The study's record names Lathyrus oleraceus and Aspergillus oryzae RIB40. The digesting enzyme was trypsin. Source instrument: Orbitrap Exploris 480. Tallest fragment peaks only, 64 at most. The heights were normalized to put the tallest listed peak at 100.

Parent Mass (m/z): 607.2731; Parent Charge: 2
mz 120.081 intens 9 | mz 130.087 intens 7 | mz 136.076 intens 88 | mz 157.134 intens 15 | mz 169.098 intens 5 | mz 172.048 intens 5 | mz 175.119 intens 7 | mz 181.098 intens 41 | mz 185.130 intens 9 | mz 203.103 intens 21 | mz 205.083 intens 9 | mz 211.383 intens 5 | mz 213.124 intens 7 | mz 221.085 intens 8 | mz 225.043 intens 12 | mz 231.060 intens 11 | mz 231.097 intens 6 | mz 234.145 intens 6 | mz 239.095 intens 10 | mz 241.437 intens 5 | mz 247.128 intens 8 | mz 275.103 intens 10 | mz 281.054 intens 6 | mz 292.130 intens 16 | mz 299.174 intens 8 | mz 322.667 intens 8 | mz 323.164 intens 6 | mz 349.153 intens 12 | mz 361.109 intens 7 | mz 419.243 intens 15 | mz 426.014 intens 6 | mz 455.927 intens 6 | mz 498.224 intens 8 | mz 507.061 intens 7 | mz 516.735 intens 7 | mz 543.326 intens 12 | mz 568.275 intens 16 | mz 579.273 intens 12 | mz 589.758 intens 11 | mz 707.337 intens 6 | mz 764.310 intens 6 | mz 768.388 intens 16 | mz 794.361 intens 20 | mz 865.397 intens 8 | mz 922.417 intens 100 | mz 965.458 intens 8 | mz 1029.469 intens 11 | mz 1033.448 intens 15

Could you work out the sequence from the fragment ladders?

Since the precursor at m/z 607.2731 has charge 2+, its neutral mass is 1212.532 Da.

y ions, from the C-terminus, starting at water plus a proton (19.018):
y1 175.119: +156.101 = R
y3 419.243: +244.124 = possibly F + P, or L/I + M (order not shown)
y4 579.273: +160.030 = C(+57.02)
y5 707.337: +128.064 = Q
y6 794.361: +87.024 = S
y7 865.397: +71.036 = A
y8 922.417: +57.020 = G
Last y ion to whole peptide (MH+): 291.12 = possibly Q + Y (order not shown)

Beginning at a proton (1.007), read the b ions from the N-terminus:
b2 292.130: +291.123 = possibly Q + Y (order not shown)
b3 349.153: +57.023 = G

Reading, N- to C-terminus: (291.123 Da)GASQC[Carbamidomethyl](244.124 Da)R (unresolved stretches are given as masses).

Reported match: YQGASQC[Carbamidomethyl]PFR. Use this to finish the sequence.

291.123 Da is YQ, whose residues add up to 291.122.
244.124 Da is PF, whose residues add up to 244.121.
Calculated mass 1212.535 Da; observed 1212.532 Da.

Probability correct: 0.99
Marked peaks: immonium F = 120.08, immonium Y = 136.08, y1 = 175.12, b2-NH3 = 275.10, b2 = 292.13, b3 = 349.15, y3 = 419.24, y9-H2O^2 = 516.74, y4 = 579.27, y5 = 707.34, y6 = 794.36, y7 = 865.40, y8 = 922.42, y9-NH3 = 1033.45